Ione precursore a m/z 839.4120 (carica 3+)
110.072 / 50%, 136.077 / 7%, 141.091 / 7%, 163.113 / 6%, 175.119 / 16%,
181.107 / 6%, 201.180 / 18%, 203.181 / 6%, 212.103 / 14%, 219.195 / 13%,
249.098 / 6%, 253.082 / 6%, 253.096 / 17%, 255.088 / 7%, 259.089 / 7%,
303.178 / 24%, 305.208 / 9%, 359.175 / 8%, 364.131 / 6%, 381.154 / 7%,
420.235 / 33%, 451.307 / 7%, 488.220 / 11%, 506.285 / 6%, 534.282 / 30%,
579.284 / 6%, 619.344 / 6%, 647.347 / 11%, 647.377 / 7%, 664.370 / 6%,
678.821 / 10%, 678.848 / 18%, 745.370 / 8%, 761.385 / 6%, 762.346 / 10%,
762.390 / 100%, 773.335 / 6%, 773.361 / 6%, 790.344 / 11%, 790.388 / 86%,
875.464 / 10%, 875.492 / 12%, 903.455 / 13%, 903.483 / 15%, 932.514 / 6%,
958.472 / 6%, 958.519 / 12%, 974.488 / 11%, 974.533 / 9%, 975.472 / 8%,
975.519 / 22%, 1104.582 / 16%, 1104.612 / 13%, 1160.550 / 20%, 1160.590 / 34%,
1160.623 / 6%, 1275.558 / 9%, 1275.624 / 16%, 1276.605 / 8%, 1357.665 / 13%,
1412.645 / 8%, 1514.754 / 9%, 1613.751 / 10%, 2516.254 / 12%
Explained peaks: y1 (175.119); y2 (303.178); y4 (579.284); y6 (790.388); y7 (903.455); y8 (974.488); y9 (1160.590); y10 (1275.624); y11 (1412.645); b1 (420.235); b2 (534.282); b3 (647.377); b4 (762.390); b5 (875.464); b7 (1104.582); b9^2 (678.848); y6-17 (773.361); y12-17^2 (762.346); b4-17 (745.370); b6-18 (958.519); a2 (506.285); parent (2516.254); int(PN) (212.103); int(QHD) (381.154); imm. H (110.072)
Rank 1: (itraq8)-DNLDITQHDWALPNFEQR
Certainty: 0.99
Modified residues: an iTRAQ 8-plex tag on the N-terminus
Elemental formula: C104[13C]7H166N31[15N]O35
Mass error: -10.2 ppm
Matched intensity: 60%
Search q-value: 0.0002
Order not shown by the fragments: T6-Q7, P13-N14, F15-E16

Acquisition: The analysed material came from Arachis hypogaea. Sample details: run type: fraction series; material: shell; extract: high-pH reversed-phase peptide fraction; itraq channels: mixed treatment conditions. The proteins underwent trypsin digestion. These spectra were measured on TripleTOF 5600.